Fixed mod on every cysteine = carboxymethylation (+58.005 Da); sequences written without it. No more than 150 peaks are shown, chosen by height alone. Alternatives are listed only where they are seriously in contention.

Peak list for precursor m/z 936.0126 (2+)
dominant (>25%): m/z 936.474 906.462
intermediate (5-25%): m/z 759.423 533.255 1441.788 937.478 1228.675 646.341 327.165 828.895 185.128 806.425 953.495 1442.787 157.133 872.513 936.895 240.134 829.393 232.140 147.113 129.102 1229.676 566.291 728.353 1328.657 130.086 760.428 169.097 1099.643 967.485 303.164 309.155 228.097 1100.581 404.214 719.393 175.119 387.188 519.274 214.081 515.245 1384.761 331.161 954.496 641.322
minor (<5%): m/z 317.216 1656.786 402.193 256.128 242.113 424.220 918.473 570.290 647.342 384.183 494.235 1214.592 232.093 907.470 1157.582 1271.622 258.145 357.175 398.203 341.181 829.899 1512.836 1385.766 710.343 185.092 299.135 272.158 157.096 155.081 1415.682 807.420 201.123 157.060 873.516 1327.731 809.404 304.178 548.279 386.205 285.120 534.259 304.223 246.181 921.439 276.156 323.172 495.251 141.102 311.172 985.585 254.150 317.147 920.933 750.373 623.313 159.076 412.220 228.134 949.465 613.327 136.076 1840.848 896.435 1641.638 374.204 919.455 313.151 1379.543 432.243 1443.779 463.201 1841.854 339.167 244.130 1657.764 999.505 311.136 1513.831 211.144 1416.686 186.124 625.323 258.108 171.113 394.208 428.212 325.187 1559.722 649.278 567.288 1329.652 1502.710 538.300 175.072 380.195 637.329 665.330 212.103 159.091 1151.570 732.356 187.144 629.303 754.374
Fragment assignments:
mz,ion
147.113,y1
276.156,y2
404.214,y3
533.255,y4
646.341,y5
759.423,y6
872.513,y7
985.585,y8
1099.643,y9
1228.675,y10
1327.731,y11
1384.761,y12
1441.788,y13
1512.836,y14
185.128,b2
272.158,b3
999.505,b11
129.102,y1-18
130.086,y1-17
258.145,y2-18
386.205,y3-18
387.188,y3-17
515.245,y4-18
629.303,y5-17
254.150,b3-18
341.181,b4-18
412.220,b5-18
625.323,b8-18
754.374,b9-18
157.133,a2
339.167,int ENL-18
357.175,int ENL
534.259,y4 iso1
647.342,y5 iso1
760.428,y6 iso1
873.516,y7 iso1
1229.676,y10 iso1
1385.766,y12 iso1
1442.787,y13 iso1
1443.779,y13 iso2
1513.831,y14 iso1
Top candidate: ALSSAGGVENLILLEQEK, 99%
Theoretical neutral mass: 1870.0048 Da
Share of listed intensity explained: 30%
Backbone bonds with an ion: 16 of 17
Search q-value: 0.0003
Protein's organism: Callithrix jacchus
Cleavage: one end was not made by the enzyme
Residues the ladder does not order: A1-L2

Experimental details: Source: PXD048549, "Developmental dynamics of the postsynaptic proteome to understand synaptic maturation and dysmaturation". Organisms in this study: Callithrix jacchus and Mus musculus. Postsynaptic density purified by differential and sucrose gradient centrifugation; reduction, carboxymethylation, desalting, trypsin digestion; nano-LC C18 250 min gradient on Q Exactive HF-X, positive mode, top-10 data-dependent acquisition, label-free quantification. The sample: health: normal; time: adult; extract: postsynaptic density fraction. Protease used: trypsin. Measured on Q Exactive HF-X (HCD).